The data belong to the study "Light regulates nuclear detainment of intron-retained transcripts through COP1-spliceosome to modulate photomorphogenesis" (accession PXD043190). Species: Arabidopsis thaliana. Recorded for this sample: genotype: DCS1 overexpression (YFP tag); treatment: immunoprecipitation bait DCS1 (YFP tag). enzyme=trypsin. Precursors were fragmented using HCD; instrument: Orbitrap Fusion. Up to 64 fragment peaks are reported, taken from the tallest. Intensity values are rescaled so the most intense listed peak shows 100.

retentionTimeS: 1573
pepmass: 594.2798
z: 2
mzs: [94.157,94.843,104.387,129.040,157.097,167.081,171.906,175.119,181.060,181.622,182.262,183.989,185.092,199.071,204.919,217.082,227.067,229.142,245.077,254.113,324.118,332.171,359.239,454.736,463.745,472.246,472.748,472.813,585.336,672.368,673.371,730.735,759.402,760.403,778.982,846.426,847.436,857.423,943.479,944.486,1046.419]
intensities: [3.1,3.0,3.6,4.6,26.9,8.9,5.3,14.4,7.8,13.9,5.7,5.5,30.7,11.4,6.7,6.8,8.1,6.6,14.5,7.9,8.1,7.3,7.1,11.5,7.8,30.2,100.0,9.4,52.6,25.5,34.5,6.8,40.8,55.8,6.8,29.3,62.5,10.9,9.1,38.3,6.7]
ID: EDPSSSPEAIR [0.99]
Formula: C48H78N14O21 | Precursor mass error: -1.3 ppm | Backbone bonds with an ion: 7 of 10 | Observed mass: 1186.545 Da | Order taken from the database: E1-D2, P7-E8, A9-I10
Peak assignments: y1 (175.119), a2 (217.082), b2-H2O (227.067), b2 (245.077), b3-H2O (324.118), y3 (359.239), y9 2+ (472.246), y5 (585.336), y6 (672.368), y7 (759.402), y8 (846.426), y9 (943.479)